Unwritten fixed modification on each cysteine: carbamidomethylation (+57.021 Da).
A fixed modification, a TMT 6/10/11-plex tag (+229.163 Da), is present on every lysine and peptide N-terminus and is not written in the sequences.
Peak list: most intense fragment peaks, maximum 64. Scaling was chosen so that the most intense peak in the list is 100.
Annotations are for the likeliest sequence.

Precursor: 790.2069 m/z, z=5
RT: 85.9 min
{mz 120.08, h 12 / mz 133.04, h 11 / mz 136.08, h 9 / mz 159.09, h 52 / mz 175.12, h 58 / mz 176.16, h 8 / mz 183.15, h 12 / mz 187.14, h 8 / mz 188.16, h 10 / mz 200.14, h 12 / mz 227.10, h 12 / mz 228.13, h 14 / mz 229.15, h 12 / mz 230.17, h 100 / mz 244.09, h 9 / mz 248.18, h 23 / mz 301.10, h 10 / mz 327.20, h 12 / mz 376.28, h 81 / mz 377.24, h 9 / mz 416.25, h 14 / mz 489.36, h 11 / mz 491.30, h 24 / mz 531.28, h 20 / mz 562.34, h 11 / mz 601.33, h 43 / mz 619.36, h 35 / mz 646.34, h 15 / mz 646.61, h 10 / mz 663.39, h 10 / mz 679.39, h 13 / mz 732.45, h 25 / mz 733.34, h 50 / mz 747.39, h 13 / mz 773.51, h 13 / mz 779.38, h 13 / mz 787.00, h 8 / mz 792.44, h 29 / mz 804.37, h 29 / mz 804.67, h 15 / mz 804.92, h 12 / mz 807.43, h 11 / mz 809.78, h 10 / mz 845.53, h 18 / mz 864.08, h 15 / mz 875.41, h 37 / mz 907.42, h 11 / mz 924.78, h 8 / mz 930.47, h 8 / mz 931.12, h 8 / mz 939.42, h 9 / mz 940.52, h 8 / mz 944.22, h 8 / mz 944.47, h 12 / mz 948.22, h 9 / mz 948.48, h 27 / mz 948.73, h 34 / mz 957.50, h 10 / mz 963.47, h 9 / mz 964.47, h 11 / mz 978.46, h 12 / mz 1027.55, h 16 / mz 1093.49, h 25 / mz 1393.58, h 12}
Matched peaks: {"175.12": "y1", "601.33": "y5", "679.39": "y12^2+", "792.44": "y14^2+", "809.78": "y19^3+", "416.25": "b1", "531.28": "b2", "733.34": "b4", "804.37": "b5", "875.41": "b6", "939.42": "b14^2+", "864.08": "b18^3+", "940.52": "y8-NH3", "1027.55": "y9-NH3", "159.09": "immonium W", "230.17": "tag ion"}
Best match: WDSDAAWGMDRVEEKEPEVTISSIRPISER [90%]
Modifications: only the fixed ones; Elemental formula: C166[13C]8H274N44[15N]2O56S; Calculated monoisotopic mass: 3945.9937 Da; Mass error: +1.1 ppm; Order not shown by the fragments: S3-D4, W7-R11, V12-E14, K15-E16, P17-E18, V19-R25, P26-E29

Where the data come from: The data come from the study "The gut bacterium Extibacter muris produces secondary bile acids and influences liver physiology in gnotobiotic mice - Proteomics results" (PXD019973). Biological source: Mus musculus. Experimental condition: material: liver. Proteolytic enzyme: trypsin. The mass spectrometer was Q Exactive HF.